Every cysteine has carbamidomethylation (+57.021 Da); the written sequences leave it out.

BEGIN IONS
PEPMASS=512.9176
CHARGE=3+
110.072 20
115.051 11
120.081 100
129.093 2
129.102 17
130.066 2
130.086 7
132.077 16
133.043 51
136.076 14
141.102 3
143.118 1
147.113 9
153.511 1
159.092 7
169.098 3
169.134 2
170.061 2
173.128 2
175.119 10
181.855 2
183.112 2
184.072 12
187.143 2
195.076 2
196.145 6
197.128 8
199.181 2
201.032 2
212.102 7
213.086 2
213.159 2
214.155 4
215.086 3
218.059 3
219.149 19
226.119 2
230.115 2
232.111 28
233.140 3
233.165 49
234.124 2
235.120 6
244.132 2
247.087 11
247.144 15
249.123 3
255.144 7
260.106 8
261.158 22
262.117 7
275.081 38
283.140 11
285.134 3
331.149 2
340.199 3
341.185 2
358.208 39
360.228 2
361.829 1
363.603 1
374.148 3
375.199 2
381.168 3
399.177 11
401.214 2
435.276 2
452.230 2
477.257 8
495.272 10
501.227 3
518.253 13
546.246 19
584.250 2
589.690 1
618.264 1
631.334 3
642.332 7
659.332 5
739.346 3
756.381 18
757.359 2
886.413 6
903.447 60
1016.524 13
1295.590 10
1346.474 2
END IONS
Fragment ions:
- y1, 147.11
- y2, 261.16
- y3, 358.21
- y4, 495.27
- y5, 642.33
- y6, 756.38
- y7, 903.45
- y7++, 452.23
- y8, 1016.52
- b2, 115.05
- b3, 275.08
- b4, 374.15
- y1-H2O, 129.10
- y1-NH3, 130.09
- y2-NH3, 244.13
- y3-H2O, 340.20
- y3-NH3, 341.19
- y4-H2O, 477.26
- y6-NH3, 739.35
- y7-NH3, 886.41
- a3, 247.09
- int. PN, 212.10
- int. GC, 218.06
- int. VF-CO, 219.15
- int. CV-CO, 232.11
- int. FN-CO, 234.12
- int. HP, 235.12
- int. VF, 247.14
- int. CV, 260.11
- int. FN, 262.12
- int. FH, 285.13
- int. VFI, 360.23
- int. NFH, 399.18
- int. FNFH, 546.25
- immonium H, 110.07
- immonium F, 120.08
- immonium C(cam), 133.04
Peptide candidates:
- GGCVFIFNFHPNK - secure, 99%
Modified residues: only the fixed ones
Share of listed intensity explained: 71%
Cleavages seen: 11 of 12
From protein: 1,4-alpha-glucan-branching enzyme (BJF96_g6249, A0A2J8DY59)
Protein's organism: Verticillium dahliae

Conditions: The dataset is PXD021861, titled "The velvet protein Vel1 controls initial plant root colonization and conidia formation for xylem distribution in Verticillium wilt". Organism of origin: Verticillium dahliae JR2. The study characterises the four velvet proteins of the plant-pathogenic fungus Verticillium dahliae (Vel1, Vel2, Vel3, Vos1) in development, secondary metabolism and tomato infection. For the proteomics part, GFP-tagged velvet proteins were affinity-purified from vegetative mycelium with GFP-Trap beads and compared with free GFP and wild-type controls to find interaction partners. The sample: strain: JR2; material: mycelium; medium: potato dextrose medium; time: 72 h growth; extract: GFP-Trap affinity pull-down. The digest was prepared with trypsin. Instrument for these spectra: Q Exactive HF. The software merged each recognised isotope cluster into one peak at charge 1.